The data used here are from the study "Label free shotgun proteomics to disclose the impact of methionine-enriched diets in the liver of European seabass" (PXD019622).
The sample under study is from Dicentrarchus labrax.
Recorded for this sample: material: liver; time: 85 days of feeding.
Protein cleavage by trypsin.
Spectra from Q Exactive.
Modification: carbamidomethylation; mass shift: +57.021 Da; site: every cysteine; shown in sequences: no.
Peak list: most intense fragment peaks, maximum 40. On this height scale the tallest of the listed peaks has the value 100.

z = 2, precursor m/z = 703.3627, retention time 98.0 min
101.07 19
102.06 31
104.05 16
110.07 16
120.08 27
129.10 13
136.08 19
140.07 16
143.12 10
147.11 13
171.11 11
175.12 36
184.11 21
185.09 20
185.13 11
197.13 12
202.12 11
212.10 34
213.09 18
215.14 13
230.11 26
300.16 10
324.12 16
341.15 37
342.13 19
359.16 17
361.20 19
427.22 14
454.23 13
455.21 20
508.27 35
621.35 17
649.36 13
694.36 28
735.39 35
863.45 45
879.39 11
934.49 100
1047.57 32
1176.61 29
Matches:
#1 QTEIAQNIFWR (almost certain, 99%)
PTMs: none | Theoretical neutral mass: 1404.7150 Da | Precursor mass error: -3.0 ppm | Bonds covered: 9 of 10 | Precursor neutral mass: 1404.711 Da
Fragment annotation:
101.07 19 a1+
102.06 31 immonium E
104.05 16 ?
110.07 16 ?
120.08 27 immonium F
129.10 13 ?
136.08 19 ?
140.07 16 ?
143.12 10 ?
147.11 13 ?
171.11 11 ?
175.12 36 y1+
184.11 21 ?
185.09 20 ?
185.13 11 internal-IA
197.13 12 ?
202.12 11 a2+
212.10 34 b2-H2O+
213.09 18 b2-NH3+
215.14 13 ?
230.11 26 b2+
300.16 10 ?
324.12 16 ?
341.15 37 b3-H2O+
342.13 19 b3-NH3+
359.16 17 b3+
361.20 19 y2+
427.22 14 ?
454.23 13 b4-H2O+
455.21 20 b4-NH3+
508.27 35 y3+
621.35 17 y4+
649.36 13 ?
694.36 28 precursor-H2O++
735.39 35 y5+
863.45 45 y6+
879.39 11 ?
934.49 100 y7+
1047.57 32 y8+
1176.61 29 y9+